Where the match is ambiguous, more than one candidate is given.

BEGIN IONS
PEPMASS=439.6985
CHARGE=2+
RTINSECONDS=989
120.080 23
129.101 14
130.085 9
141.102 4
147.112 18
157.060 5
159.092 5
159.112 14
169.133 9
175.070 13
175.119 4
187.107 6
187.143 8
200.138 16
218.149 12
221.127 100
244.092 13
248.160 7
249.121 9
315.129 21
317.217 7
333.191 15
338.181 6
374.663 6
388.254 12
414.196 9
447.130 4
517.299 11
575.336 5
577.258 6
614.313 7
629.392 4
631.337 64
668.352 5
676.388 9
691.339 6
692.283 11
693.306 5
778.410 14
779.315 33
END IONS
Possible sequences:
1. VSDEDWK (confidence 99%)
Modified residues: none; Chemical formula: C38H55N9O15; Explained intensity: 25%; Cleavages seen: 5 of 6; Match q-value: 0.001; From protein: Connector enhancer of kinase suppressor of ras (cnk-1, G5EEW9); Measured neutral mass: 877.382 Da
Explained peaks: 147.112 = y1, 333.191 = y2, 577.258 = y4, 692.283 = y5, 779.315 = y6, 187.107 = b2, 129.101 = y1-H2O, 130.085 = y1-NH3, 159.112 = a2, 447.130 = internal SDED, 159.092 = imm. W

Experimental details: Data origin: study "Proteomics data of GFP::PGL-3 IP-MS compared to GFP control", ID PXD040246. organism=Caenorhabditis elegans. Peptides were generated by digestion with trypsin. Data were collected with HCD fragmentation on Orbitrap Exploris 480.